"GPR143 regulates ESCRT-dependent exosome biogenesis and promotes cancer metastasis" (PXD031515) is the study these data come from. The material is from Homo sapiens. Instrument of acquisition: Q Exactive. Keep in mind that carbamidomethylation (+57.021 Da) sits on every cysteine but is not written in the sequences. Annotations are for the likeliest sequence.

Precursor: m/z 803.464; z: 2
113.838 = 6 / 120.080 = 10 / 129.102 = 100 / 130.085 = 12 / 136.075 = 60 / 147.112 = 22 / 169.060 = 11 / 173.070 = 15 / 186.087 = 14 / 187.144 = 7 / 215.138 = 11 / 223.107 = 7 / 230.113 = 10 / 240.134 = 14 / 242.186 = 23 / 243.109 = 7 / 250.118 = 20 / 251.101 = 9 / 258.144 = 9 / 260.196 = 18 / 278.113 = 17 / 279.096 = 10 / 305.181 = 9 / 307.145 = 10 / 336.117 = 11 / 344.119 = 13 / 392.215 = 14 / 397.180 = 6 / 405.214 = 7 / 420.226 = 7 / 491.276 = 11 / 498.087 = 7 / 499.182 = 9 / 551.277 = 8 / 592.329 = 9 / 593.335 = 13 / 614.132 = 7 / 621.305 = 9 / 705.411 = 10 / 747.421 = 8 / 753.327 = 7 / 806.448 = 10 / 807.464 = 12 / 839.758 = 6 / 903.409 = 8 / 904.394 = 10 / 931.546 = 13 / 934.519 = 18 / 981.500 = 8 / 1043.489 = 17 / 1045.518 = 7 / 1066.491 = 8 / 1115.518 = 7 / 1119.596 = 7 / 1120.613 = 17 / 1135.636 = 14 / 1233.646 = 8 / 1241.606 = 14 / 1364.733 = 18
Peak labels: no assignments
Proposed peptide: no confident match
Precursor neutral mass: 1604.913 Da